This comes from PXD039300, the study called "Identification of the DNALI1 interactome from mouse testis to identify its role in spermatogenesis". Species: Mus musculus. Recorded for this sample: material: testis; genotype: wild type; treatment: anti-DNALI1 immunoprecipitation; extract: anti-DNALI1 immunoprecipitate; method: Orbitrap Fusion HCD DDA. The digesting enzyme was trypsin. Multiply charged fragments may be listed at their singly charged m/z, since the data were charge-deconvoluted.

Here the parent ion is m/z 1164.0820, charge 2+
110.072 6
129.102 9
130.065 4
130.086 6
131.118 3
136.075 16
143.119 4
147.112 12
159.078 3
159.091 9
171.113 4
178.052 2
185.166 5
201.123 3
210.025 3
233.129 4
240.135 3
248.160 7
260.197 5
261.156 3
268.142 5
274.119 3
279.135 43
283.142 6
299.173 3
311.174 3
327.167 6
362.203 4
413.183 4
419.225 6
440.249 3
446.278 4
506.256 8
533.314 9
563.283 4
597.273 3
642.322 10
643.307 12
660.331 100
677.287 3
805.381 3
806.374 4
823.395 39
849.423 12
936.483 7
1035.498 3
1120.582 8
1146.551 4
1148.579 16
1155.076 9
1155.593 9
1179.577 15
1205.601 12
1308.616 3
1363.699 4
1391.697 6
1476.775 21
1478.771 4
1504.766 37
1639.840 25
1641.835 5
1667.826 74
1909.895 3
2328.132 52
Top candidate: [-17.0265]-QRPGQGLEWIGWIYPGSGNTK (99%)
Mods: cyclisation to pyroglutamate on the N-terminus; Chemical formula: C107H155N29O30; Theoretical neutral mass: 2326.1495 Da; Neutral mass: 2326.149 Da; Order not shown by the fragments: Q1-R2, P3-E8
Peak labels: 147.112 is y1; 248.160 is y2; 362.203 is y3; 419.225 is y4; 506.256 is y5; 563.283 is y6; 660.331 is y7; 823.395 is y8; 936.483 is y9; 1179.577 is y11; 268.142 is b2; 849.423 is b8; 1035.498 is b9; 1148.579 is b10; 1205.601 is b11; 1391.697 is b12; 1504.766 is b13; 1667.826 is b14; 129.102 is y1-H2O; 130.086 is y1-NH3; 642.322 is y7-H2O; 643.307 is y7-NH3; 805.381 is y8-H2O; 806.374 is y8-NH3; 1476.775 is a13; 1639.840 is a14; 1155.076 is prec-H2O++; 143.119 is internal GL-CO; 171.113 is internal GL; 283.142 is internal PGQ; 299.173 is internal QGL; 136.075 is Y immonium; 159.091 is W immonium